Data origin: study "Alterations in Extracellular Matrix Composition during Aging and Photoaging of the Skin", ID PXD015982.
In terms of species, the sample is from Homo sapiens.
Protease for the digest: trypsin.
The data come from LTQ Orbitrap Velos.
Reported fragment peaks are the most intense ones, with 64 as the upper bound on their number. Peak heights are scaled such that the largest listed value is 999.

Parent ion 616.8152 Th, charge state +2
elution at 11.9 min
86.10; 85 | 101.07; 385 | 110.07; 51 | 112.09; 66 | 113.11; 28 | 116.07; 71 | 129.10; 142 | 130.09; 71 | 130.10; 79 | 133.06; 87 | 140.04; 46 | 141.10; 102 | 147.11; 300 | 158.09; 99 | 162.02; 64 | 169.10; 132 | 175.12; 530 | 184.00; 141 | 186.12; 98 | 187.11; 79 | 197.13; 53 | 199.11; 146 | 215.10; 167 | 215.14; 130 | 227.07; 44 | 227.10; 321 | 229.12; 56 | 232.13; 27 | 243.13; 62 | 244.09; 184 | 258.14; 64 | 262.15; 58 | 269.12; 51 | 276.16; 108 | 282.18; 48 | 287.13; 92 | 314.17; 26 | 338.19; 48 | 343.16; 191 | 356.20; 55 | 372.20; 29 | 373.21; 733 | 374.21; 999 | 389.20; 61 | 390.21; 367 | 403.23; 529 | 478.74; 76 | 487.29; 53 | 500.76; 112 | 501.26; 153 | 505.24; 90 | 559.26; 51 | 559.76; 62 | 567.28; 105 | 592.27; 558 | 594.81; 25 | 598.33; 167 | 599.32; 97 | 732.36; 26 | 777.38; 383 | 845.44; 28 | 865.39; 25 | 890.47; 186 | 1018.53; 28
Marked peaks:
175.12,y1 +R
262.15,y2 +S
390.21,y3 +Q
505.24,y4 +D
592.27,y5 +S
777.38,y6 +K[Carbamidomethyl]
389.20,y6²⁺
890.47,y7 +L
1018.53,y8 +Q
567.28,y9²⁺ +D
215.10,b2 +VD
343.16,b3 +Q
158.09,y1-NH3
372.20,y3-H2O
500.76,y8-H2O²⁺
501.26,y8-NH3²⁺
187.11,a2
86.10,Imm-L/I
101.07,Imm-Q
112.09,Imm-R-NH3
Possible sequences:
1. VDQLK[Carbamidomethyl]SDQSR | 0.90
Molecular formula: C49H85N17O20
Calculated monoisotopic mass: 1231.6157 Da
Measured neutral mass: 1231.616 Da
Order not fixed by the main ion series: none